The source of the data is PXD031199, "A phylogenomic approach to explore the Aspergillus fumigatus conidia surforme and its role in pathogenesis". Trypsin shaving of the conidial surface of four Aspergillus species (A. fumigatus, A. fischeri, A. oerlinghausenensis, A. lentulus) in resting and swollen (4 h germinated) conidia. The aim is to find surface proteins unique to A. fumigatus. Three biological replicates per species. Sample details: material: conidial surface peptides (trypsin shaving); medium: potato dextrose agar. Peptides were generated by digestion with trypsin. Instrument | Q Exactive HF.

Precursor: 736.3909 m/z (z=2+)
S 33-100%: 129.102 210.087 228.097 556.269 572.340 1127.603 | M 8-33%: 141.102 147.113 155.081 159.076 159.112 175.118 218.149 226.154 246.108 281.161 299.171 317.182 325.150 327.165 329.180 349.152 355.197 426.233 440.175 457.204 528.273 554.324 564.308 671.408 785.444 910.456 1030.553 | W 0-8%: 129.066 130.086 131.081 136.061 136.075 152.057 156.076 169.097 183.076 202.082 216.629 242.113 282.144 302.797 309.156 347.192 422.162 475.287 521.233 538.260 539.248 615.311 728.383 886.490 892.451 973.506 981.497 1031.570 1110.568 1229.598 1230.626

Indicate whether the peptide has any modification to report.
Nope.

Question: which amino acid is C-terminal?
Lysine (K)

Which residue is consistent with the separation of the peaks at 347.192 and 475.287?
Difference 128.095, in line with lysine (K) (residue mass 128.095).

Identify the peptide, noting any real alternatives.
ASSVPGSTNVPKEAK - 99%

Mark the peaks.
129.102 y1-H2O | 130.086 y1-NH3 | 131.081 a2 | 147.113 y1 | 155.081 int. PG | 159.076 b2 | 218.149 y2 | 226.154 int. PK | 228.097 b3-H2O | 242.113 int. PGS | 246.108 b3 | 327.165 b4-H2O | 329.180 y3-H2O | 347.192 y3 | 355.197 int. PKE | 426.233 int. PKEA | 457.204 int. PGSTN | 475.287 y4 | 554.324 y5-H2O | 556.269 int. PGSTNV | 564.308 y11^2 | 572.340 y5 | 671.408 y6 | 785.444 y7 | 886.490 y8 | 1030.553 y10 | 1110.568 y11-NH3 | 1127.603 y11

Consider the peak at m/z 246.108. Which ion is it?
m/z 246.108 is labelled b3, which refers to the first 3 residues (ASS), charge 1+.